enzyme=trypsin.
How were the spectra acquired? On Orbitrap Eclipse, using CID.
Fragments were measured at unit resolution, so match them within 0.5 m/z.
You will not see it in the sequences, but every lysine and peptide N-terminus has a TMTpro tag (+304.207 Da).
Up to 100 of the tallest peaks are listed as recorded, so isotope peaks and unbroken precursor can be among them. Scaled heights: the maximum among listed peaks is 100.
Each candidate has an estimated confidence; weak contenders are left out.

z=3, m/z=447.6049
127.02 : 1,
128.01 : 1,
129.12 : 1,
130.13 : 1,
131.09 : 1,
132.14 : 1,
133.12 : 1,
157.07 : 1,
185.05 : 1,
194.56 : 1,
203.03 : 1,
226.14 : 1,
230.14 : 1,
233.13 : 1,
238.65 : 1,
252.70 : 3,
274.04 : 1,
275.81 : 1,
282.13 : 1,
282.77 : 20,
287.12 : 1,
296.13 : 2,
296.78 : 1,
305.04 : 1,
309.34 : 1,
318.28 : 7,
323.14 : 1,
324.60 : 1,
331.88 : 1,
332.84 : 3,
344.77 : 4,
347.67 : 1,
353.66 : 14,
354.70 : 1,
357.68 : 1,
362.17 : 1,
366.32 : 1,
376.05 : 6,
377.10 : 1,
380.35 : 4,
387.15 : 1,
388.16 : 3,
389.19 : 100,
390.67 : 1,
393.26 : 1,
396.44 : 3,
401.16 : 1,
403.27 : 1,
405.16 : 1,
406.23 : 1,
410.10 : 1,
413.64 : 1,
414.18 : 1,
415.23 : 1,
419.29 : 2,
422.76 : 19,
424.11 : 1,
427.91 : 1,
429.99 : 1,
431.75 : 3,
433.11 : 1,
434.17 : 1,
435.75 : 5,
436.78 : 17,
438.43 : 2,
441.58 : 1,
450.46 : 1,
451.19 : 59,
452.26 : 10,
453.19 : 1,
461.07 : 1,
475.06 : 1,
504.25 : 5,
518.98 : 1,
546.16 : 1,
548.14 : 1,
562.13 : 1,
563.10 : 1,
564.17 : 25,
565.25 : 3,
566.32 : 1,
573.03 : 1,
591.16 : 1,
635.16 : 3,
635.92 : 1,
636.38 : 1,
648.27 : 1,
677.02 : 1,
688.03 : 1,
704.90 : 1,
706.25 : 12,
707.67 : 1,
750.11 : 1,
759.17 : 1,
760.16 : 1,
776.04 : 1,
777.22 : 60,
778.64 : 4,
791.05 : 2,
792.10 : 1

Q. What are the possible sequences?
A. AQSDALK 0.99

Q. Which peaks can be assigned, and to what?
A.
282.77: y2 2+
318.28: y3 2+
344.77: b4-H2O 2+
353.66: b4 2+
376.05: b1
377.10: b1 isotope
389.19: b5 2+
436.78: b6-H2O 2+
451.19: y1
452.26: y1 isotope
504.25: b2
564.17: y2
565.25: y2 isotope
635.16: y3
706.25: b4
777.22: b5

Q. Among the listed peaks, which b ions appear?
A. b1, b2, b4 and b5.

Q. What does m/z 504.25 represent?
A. The ion b2 gives the peak at m/z 504.25; it corresponds to the first 2 residues (AQ), charge 1+.

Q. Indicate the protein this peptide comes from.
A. Gp34.24 (34.24, B6V2U1), residues 20 to 26.

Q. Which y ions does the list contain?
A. y1, y2 and y3.